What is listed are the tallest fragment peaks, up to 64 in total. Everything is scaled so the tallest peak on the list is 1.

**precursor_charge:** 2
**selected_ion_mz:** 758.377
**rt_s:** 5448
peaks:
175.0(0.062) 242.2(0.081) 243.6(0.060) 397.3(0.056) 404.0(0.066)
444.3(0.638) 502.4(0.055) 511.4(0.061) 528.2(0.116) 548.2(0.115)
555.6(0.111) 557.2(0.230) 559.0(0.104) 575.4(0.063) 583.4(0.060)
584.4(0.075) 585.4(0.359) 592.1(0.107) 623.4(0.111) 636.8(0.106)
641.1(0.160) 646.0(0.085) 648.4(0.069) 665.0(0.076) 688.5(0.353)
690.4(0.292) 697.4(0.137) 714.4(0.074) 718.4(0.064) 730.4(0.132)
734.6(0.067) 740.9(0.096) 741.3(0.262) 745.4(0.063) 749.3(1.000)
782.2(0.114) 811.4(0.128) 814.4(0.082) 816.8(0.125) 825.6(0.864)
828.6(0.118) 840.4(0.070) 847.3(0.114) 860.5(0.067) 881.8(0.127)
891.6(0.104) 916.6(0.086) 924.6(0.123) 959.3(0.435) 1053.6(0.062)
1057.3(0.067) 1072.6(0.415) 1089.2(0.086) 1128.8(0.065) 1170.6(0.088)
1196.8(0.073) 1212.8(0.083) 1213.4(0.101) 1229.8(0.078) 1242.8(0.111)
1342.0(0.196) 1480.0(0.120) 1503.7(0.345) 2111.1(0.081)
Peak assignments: 175.0 y1 | 444.3 y4 | 557.2 y5 | 575.4 b5-NH3 | 585.4 y10²⁺ | 592.1 b5 | 641.1 y11-H2O²⁺ | 688.5 y6 | 749.3 precursor-H2O²⁺ | 811.4 b7-NH3 | 825.6 y7 | 828.6 b7 | 924.6 y8 | 959.3 b8 | 1072.6 b9
Leading candidate: GC(cam)ENMVHMIGVIR, secure, 99%
Source protein: Formate-tetrahydrofolate ligase (fhs, A0A975BTN9)
Location: 386-398
Organism: Desulfonema magnum
Order not shown by the fragments: G1-E3, N4-M5, G10-I12

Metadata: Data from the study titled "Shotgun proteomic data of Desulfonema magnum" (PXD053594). The analysed material came from Desulfonema magnum str. Montpellier. Sample conditions: material: cells; medium: butyrate; extract: whole-cell lysate, in-solution tryptic digest (shotgun). The protease used was trypsin. Spectra were acquired on Bruker Daltonics amaZon series. Fragment m/z values are accurate only to about 0.5.